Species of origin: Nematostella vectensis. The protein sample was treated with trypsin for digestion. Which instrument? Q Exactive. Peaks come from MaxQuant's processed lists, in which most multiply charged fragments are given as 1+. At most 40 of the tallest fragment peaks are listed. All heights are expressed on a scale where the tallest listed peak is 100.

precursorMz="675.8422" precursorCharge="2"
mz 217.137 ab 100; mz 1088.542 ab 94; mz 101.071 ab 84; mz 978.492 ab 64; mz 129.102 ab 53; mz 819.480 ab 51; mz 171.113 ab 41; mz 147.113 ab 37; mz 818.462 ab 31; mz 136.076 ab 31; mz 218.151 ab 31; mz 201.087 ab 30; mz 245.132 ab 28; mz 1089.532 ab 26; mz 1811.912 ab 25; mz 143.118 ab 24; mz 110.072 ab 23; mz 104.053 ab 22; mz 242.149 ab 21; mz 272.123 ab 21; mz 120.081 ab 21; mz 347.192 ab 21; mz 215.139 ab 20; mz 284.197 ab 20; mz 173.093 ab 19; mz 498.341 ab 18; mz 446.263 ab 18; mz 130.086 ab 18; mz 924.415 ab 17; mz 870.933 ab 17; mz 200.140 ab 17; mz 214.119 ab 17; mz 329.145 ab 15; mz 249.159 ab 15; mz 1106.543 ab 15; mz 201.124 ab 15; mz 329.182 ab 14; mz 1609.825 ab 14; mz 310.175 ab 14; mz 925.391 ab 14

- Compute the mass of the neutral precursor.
  The calculation (m/z − 1.00728) × 2 returns 1349.670 Da.

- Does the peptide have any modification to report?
  Yes. Present: carbamidomethylation on C4.

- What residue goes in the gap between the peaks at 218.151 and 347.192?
  Observed 129.041, residue mass 129.043, matched to glutamate (E).

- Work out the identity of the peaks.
  101.07 [immonium Q], 104.05 [immonium M], 129.10 [y1-H2O+], 130.09 [y1-NH3+], 147.11 [y1+], 173.09 [int EA-CO], 200.14 [y2-H2O+], 201.09 [int EA], 201.12 [y2-NH3+], 215.14 [int TL], 217.14 [a2+], 218.15 [y2+], 242.15 [int LQ], 245.13 [b2+], 329.18 [y3-H2O+], 347.19 [y3+], 446.26 [y4+], 818.46 [y8+], 978.49 [y9+], 1088.54 [y10-H2O+], 1089.53 [y10-NH3+], 1106.54 [y10+]

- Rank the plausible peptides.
  MLQC(+57.02)GTTLVEAK
Reliability: secure, 99%

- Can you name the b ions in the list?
  b2.

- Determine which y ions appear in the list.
  y1, y2, y3, y4, y8, y9 and y10.